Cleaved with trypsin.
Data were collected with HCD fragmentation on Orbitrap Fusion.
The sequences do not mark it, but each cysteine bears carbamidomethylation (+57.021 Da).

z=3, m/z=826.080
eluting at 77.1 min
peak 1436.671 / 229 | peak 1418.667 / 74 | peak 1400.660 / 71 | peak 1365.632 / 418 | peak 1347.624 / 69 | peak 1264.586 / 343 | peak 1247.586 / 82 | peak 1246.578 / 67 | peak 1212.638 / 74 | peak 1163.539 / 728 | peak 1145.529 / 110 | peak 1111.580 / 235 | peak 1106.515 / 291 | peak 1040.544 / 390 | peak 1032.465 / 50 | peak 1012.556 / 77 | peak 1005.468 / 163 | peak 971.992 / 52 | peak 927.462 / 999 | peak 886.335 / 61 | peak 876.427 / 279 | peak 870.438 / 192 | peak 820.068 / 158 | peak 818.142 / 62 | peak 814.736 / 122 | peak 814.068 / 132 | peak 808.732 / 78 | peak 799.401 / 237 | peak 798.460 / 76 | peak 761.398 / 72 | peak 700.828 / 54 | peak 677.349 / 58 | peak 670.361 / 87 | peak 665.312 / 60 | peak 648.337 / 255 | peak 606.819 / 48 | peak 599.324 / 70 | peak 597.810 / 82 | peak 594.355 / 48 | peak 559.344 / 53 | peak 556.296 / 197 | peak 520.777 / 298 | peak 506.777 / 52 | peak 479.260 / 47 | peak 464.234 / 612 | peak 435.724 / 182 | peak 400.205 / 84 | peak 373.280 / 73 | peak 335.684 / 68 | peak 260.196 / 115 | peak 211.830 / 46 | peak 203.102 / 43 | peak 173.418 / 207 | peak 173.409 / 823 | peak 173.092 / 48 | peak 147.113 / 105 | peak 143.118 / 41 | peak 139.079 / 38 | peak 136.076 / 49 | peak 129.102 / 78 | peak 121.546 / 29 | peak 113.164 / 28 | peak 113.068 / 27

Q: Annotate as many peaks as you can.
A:
y(1)+ +K	147.113
y(2)+ +L	260.196
y(3)+ +L	373.280
y(5)+ +DA	559.344
y(7)+ +SD	761.398
y(8)+ +D	876.427
y(9)+ +E	1005.468
y(10)+ +T	1106.515
y(11)+ +G	1163.539
y(12)+ +T	1264.586
y(13)+ +T	1365.632
y(14)+ +A	1436.671
b(7)+	599.324
b(8)+ +A	670.361
b(8)++	335.684
b(9)+ +E	799.401
b(9)++	400.205
b(10)+ +A	870.438
b(10)++	435.724
b(11)+ +G	927.462
b(11)++	464.234
b(12)+ +I	1040.544
b(12)++	520.777
b(13)+ +A	1111.580
b(13)++	556.296
b(14)+ +T	1212.638
b(14)++	606.819
y(1)-H2O+	129.102
y(11)-H2O+	1145.529
y(12)-H2O+	1246.578
y(13)-H2O+	1347.624
y(14)-H2O+	1418.667
b(14)-H2O++	597.810
b(15)-H2O++	648.337
a(12)+	1012.556
prec-H2O+++	820.068
int AT	173.092
int TT	203.102
y(12)-H2O+ M+1	1247.586

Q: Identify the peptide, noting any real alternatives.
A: RAAAASAAEAGIATTGTEDSDDALLK, probability 99%

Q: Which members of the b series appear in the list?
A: b7, b8, b9, b10, b11, b12, b13 and b14.

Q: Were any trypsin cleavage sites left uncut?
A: Yes, 1: after R1.

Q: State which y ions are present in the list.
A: y1, y2, y3, y5, y7, y8, y9, y10, y11, y12, y13 and y14.

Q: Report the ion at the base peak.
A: m/z 927.462 is assigned as b(11)+, that is, the first 11 residues (RAAAASAAEAG), charge 1+.